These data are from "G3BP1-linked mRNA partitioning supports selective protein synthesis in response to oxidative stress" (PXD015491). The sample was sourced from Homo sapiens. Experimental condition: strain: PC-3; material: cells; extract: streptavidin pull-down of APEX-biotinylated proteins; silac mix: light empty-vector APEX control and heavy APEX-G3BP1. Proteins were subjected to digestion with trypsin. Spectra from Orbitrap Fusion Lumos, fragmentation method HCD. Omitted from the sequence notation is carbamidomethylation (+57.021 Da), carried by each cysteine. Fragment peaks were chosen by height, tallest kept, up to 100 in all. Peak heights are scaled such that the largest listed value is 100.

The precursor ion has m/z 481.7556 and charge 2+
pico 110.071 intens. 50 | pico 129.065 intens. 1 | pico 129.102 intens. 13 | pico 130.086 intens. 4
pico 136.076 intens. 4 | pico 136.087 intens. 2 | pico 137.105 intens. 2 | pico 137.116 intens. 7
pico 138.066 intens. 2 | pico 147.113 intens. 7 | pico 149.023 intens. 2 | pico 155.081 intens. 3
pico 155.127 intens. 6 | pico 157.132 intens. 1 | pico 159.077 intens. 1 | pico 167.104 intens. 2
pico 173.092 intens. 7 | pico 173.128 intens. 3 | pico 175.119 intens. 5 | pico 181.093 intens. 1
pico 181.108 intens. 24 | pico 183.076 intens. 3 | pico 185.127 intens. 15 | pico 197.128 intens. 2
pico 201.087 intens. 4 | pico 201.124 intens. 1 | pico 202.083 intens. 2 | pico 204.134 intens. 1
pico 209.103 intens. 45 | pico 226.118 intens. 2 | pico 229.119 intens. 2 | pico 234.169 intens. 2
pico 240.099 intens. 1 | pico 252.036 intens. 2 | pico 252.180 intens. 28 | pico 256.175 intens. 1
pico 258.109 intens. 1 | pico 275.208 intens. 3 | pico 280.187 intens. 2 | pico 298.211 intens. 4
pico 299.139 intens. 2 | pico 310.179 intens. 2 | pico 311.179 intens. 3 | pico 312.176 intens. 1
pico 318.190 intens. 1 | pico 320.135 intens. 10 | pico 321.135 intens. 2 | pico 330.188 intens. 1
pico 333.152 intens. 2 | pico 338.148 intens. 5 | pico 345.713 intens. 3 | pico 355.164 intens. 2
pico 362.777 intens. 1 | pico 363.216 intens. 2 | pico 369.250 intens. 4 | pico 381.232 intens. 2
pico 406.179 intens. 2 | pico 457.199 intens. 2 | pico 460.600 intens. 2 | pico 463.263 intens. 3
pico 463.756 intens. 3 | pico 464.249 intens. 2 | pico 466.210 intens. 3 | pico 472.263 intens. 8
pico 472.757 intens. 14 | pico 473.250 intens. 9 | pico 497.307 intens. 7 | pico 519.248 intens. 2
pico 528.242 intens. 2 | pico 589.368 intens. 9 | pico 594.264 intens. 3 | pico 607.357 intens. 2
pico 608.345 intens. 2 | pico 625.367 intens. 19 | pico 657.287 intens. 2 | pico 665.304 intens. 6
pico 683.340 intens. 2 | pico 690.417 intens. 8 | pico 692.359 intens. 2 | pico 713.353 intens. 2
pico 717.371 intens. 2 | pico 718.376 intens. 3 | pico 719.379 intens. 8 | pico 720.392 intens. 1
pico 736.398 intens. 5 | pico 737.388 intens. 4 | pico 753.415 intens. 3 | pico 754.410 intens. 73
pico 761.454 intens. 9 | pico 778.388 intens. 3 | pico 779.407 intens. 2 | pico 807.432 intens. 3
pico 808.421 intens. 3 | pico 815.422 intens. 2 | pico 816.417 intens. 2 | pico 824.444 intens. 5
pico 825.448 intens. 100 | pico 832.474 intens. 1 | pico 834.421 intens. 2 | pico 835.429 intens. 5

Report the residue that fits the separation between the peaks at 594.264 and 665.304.
The gap amounts to 71.040; the matching residue is alanine (A) at residue mass 71.037.

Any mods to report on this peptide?
Yes, the peptide bears a heavy SILAC label on R8.

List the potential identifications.
1. HAEQQALR[Label:13C(6)15N(4)]: 0.99

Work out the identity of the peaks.
185.127  y1
298.211  y2
369.250  y3
497.307  y4
625.367  y5
754.410  y6
825.448  y7
209.103  b2
338.148  b3
466.210  b4
594.264  b5
665.304  b6
333.152  b6++
778.388  b7
608.345  y5-NH3
736.398  y6-H2O
737.388  y6-NH3
807.432  y7-H2O
808.421  y7-NH3
320.135  b3-H2O
181.108  a2
472.757  precursor-H2O++
473.250  precursor-NH3++
173.092  internal-AE-CO
183.076  internal-AE-H2O
201.087  internal-AE
240.099  internal-EQ-H2O
258.109  internal-EQ
110.071  Imm-H

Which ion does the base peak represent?
The peak at m/z 825.448 is the ion y7, which here means the last 7 residues (AEQQALR), charge 1+.

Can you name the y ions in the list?
y1, y2, y3, y4, y5, y6 and y7.

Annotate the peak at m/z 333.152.
Assignment for m/z 333.152: b6++, i.e. the first 6 residues (HAEQQA), charge 2+.